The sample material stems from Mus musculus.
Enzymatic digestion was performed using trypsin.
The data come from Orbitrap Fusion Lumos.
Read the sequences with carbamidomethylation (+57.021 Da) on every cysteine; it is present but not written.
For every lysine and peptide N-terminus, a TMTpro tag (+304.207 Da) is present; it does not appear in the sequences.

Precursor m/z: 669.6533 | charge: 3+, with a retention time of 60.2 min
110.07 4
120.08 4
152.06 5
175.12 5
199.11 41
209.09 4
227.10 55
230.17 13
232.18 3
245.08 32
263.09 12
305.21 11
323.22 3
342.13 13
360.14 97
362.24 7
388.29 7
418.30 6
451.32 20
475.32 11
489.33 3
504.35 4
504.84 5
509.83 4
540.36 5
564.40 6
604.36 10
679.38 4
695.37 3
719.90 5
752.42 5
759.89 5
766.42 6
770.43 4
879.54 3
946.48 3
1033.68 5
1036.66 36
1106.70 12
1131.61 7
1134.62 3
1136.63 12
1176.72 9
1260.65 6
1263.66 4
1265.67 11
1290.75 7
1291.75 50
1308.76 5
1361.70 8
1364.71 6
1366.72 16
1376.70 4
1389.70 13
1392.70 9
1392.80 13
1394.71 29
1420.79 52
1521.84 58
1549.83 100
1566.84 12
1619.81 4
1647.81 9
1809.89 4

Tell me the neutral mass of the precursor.
(m/z − 1.00728) × 3 = 2005.938 Da.

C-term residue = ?
Aspartate, written D.

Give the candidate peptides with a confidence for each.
{"GLEKAS(+79.97)DEEPED": "99%"}

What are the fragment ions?
int. EP-CO 199.11
int. EP-H2O 209.09
int. EP 227.10
y2-H2O 245.08
y2 263.09
whole tag 305.21
y3-H2O 342.13
y3 360.14
b1 362.24
b2 475.32
int. KA 504.35
b4-H2O++ 509.83
b3 604.36
b7++ 695.37
b8++ 759.89
b4 1036.66
b6-H3PO4 1176.72
b7-H3PO4 1291.75
b8-H3PO4 1420.79
b9-H3PO4 1549.83
a9 1619.81
b9 1647.81